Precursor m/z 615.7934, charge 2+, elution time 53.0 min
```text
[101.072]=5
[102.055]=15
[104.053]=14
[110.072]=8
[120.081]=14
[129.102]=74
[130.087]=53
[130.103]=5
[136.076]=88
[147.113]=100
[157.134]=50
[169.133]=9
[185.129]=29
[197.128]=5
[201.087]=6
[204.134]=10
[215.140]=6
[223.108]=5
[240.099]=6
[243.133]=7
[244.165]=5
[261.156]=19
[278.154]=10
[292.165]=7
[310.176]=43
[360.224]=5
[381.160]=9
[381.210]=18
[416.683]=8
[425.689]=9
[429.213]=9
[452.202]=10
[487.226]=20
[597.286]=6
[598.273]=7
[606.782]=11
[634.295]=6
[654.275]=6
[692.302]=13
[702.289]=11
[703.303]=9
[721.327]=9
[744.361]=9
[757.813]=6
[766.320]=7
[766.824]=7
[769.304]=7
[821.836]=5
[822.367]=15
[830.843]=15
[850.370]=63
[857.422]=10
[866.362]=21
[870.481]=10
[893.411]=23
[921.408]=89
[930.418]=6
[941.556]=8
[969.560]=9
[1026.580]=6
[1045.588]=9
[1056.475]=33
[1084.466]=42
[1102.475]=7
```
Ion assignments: 147.11 [y1], 310.18 [y2], 381.21 [y3], 597.29 [y5], 744.36 [y6], 930.42 [y8], 487.23 [b5], 634.30 [b6], 721.33 [b7], 850.37 [b8], 425.69 [b8++], 921.41 [b9], 1084.47 [b10], 129.10 [y1-H2O], 130.09 [y1-NH3], 292.17 [y2-H2O], 416.68 [b8-H2O++], 452.20 [b9-H2O++], 893.41 [a9], 1056.48 [a10], 606.78 [prec-H2O++], 201.09 [internal EA], 102.06 [imm(E)], 120.08 [imm(F)], 136.08 [imm(Y)]
Possible identities: {"GSRADFSEAYK": 0.99}
Formula: C53H79N15O19; Precursor mass error: +3.7 ppm; From protein: 2',3'-cyclic-nucleotide 3'-phosphodiesterase (Cnp, P16330); Taxon: Mus musculus

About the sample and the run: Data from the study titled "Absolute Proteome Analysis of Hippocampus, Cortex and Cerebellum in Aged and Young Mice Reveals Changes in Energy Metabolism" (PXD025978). The sample was obtained from Mus musculus. Conditions of this sample: strain: C57BL/10J; extract: SDS lysate, MED FASP LysC and trypsin digest. Proteolytic enzyme: trypsin. Instrument: Q Exactive HF, HCD.